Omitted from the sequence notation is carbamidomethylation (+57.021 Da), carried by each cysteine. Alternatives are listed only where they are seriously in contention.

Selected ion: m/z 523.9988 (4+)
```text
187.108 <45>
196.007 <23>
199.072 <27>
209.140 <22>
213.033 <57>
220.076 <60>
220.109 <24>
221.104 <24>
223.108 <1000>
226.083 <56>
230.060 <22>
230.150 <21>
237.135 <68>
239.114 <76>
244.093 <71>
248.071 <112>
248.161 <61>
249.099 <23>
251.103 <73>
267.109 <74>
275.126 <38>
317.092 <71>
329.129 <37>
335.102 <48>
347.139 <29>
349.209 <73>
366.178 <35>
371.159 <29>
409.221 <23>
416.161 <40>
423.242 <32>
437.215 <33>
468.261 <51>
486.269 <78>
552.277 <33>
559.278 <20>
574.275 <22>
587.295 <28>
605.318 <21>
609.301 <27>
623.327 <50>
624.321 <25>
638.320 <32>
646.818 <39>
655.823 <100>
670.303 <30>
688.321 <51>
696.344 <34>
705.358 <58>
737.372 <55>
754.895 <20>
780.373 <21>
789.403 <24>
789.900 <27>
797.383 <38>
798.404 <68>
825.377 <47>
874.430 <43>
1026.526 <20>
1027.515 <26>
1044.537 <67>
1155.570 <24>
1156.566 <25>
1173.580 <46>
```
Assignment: SYSCSVVHEGLHNHHTTK (99%)
Mods: only the fixed ones; Bonds covered: 13 of 17; Neutral mass: 2091.966 Da; Peptide ends: one end was not made by the enzyme
Peak annotations: a2 at 223.108 | int SC at 248.071 | y11++ at 655.823 | y4 at 486.269 | int HT at 239.114 | int HE at 267.109 | b2 at 251.103 | y3 at 349.209 | int SCS-H2O at 317.092 | y14++ at 798.404 | int VH at 237.135 | y9 at 1044.537 | y2 at 248.161 | int SC-CO at 220.076 | y12++ at 705.358 | y6 at 737.372 | y4-H2O at 468.261 | y5 at 623.327 | int SCS at 335.102 | y10 at 1173.580 | int SV at 187.108 | y7 at 874.430 | y11-H2O++ at 646.818 | int HH at 275.126 | int CSV-H2O at 329.129 | int VHE at 366.178 | int HEGL at 437.215 | int CSV at 347.139 | y10++ at 587.295 | y14-NH3++ at 789.900 | y9-NH3 at 1027.515 | y10-H2O M+1 at 1156.566 | y10-H2O at 1155.570 | int HT-H2O at 221.104 | y14-H2O++ at 789.403 | int HE-H2O at 249.099 | int VH-CO at 209.140 | int SC-H2O at 230.060 | y5-H2O at 605.318 | y2-H2O at 230.150 | y13++ at 754.895 | y9-H2O at 1026.526

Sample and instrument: Protease: trypsin. The instrument in this experiment was Q Exactive; ions were fragmented by HCD.